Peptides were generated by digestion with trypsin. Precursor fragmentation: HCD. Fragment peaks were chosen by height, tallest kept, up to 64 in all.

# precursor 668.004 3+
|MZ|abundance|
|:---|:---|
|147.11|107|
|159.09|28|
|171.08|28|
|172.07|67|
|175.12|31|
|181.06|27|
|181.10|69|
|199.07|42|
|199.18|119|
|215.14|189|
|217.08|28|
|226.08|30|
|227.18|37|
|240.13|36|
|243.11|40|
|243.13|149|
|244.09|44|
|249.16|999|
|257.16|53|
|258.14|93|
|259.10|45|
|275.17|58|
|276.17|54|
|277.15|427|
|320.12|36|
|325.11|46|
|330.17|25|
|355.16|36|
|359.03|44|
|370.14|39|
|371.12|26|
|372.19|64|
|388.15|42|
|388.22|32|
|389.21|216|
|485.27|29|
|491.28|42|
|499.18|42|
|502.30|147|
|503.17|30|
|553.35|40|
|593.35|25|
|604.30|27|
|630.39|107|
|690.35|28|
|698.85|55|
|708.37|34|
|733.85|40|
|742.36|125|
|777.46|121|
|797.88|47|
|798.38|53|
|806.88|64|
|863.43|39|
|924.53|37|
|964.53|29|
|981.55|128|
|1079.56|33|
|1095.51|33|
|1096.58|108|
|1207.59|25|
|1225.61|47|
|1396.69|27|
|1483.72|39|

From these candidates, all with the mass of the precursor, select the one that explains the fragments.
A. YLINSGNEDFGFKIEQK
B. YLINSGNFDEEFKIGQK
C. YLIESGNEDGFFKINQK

Best fit: C
The b and y ions that match come to 5 for A, 5 for B and 18 for C.

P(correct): 99%
Annotated peaks:
- 147.11: y1+
- 275.17: y2+
- 389.21: y3+
- 502.30: y4+
- 630.39: y5+
- 777.46: y6+
- 924.53: y7+
- 981.55: y8+
- 491.28: y8++
- 1096.58: y9+
- 1225.61: y10+
- 1396.69: y12+
- 698.85: y12++
- 1483.72: y13+
- 742.36: y13++
- 806.88: y14++
- 863.43: y15++
- 277.15: b2+
- 257.16: y2-H2O+
- 258.14: y2-NH3+
- 372.19: y3-NH3+
- 485.27: y4-NH3+
- 964.53: y8-NH3+
- 1079.56: y9-NH3+
- 604.30: y10-H2O++
- 733.85: y13-NH3++
- 797.88: y14-H2O++
- 249.16: a2+
- 172.07: int GN
- 199.07: int ES-H2O
- 199.18: int LI-CO
- 215.14: int IE-CO
- 217.08: int ES
- 226.08: int NE-H2O
- 227.18: int LI
- 243.11: int NQ
- 243.13: int IE
- 244.09: int NE
- 259.10: int SGN
- 276.17: int FK
- 320.12: int DGF
- 330.17: int IES
- 388.15: int ESGN
- 798.38: y14-H2O++ M+1